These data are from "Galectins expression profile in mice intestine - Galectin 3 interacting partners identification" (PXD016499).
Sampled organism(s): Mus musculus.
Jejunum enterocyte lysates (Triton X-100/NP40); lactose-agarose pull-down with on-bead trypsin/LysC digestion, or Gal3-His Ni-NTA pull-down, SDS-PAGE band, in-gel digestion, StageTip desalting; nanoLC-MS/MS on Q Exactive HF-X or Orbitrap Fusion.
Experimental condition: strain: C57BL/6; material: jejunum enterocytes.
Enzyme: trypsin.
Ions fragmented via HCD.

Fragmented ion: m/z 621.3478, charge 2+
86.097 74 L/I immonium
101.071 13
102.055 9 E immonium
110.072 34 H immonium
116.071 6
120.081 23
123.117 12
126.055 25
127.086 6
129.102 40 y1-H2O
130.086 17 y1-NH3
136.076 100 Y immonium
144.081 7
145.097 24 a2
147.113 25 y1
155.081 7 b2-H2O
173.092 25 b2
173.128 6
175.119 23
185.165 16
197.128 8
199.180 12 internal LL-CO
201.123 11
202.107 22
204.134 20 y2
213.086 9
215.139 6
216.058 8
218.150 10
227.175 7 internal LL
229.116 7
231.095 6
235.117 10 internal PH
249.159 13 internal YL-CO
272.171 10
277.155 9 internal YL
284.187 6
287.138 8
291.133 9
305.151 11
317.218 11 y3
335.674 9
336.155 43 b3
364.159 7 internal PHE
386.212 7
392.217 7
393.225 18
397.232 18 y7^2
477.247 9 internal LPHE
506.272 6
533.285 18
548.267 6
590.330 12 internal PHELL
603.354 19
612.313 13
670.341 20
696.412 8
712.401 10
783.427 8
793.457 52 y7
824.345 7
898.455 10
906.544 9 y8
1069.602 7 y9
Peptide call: TAYLPHELLGK - almost certain, 99%
Monoisotopic mass: 1240.6816 Da
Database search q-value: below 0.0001
Neutral mass: 1240.681 Da
Order taken from the database: T1-A2, P5-L8